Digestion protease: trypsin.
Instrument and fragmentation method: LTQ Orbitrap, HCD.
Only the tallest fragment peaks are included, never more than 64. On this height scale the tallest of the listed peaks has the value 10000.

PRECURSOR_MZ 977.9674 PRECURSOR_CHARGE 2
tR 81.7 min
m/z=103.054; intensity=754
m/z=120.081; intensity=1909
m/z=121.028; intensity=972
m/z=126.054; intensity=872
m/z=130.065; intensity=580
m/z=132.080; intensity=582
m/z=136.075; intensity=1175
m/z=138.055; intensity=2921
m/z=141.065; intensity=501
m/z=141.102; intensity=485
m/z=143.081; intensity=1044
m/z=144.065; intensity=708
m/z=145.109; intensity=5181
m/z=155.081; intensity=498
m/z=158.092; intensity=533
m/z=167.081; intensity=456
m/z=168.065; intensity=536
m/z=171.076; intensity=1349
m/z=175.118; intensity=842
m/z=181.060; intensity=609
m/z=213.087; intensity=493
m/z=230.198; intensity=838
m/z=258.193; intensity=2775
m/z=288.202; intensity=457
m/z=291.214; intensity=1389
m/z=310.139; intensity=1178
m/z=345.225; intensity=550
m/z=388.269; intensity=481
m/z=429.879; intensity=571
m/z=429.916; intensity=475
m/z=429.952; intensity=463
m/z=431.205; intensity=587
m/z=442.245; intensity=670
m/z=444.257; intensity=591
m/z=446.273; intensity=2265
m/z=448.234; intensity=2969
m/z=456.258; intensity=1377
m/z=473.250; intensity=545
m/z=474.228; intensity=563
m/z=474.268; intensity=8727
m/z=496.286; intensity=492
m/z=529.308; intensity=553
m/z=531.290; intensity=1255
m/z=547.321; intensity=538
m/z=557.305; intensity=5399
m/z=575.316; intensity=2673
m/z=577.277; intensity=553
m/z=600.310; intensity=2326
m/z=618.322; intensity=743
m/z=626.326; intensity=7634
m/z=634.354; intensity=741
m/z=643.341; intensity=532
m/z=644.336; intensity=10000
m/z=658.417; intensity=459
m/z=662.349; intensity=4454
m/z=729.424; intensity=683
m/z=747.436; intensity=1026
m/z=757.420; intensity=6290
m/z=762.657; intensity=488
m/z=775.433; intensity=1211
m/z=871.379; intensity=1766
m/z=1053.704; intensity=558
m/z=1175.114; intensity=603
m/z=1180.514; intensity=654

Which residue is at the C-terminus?
Arginine, R.

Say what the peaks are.
136.075: imm Y | 145.109: cleaved tag | 158.092: y1-NH3 | 175.118: y1 | 213.087: int PD | 230.198: a1 | 258.193: b1 | 288.202: y2 | 310.139: int PPD | 345.225: b2 | 431.205: y3-NH3 | 446.273: a3 | 448.234: y3 | 456.258: b3-H2O | 474.268: b3 | 547.321: a4 | 557.305: b4-H2O | 575.316: b4 | 577.277: y4 | 634.354: a5 | 644.336: b5-H2O | 662.349: b5 | 747.436: a6 | 757.420: b6-H2O | 775.433: b6 | 871.379: y6 | 1180.514: y9

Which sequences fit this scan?
[iTRAQ4plex]-ISETSLPPDMYEC[Carbamidomethyl]LR - confident, 99%

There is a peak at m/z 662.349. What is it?
m/z 662.349 is identified as b5, representing the first 5 residues (ISETS), charge 1+.

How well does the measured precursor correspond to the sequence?
The theoretical m/z is 977.9722, which gives an error of -4.9 ppm.